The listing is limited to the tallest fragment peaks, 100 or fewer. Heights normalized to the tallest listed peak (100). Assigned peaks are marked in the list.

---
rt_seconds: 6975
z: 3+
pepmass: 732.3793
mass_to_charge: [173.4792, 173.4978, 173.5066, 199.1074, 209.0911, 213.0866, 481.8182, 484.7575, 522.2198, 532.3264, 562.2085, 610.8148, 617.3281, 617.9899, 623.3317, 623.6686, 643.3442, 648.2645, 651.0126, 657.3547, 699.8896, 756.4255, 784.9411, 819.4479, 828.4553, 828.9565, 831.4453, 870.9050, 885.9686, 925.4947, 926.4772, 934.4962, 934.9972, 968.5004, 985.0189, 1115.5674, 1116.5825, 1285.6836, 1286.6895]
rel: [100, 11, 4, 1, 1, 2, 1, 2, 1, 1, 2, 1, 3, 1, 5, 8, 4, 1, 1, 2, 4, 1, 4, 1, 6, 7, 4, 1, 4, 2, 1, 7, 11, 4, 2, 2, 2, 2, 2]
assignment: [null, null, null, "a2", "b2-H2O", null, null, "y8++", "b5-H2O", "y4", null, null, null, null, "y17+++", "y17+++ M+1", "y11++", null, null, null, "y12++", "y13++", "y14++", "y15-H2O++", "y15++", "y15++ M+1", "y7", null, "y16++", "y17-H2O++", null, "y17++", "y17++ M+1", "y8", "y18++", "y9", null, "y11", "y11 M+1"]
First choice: EPTPDSGLLGLFHGQNPLFR, probability 99%
Calculated monoisotopic mass: 2194.1171 Da
Share of listed intensity explained: 38%
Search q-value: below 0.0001
Source protein: Isochorismatase domain containing 2 (ISOC2, A0A5G2QW66)
Order not shown by the fragments: E1-P2, G10-L11, G14-N16, P17-R20

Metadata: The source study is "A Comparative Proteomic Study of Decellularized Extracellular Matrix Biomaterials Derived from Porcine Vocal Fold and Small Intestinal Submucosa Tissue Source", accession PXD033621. Sample organism: Sus scrofa. Experimental condition: material: vocal fold; treatment: decellularized. Protease for the digest: trypsin. The mass spectrometer was Orbitrap Fusion.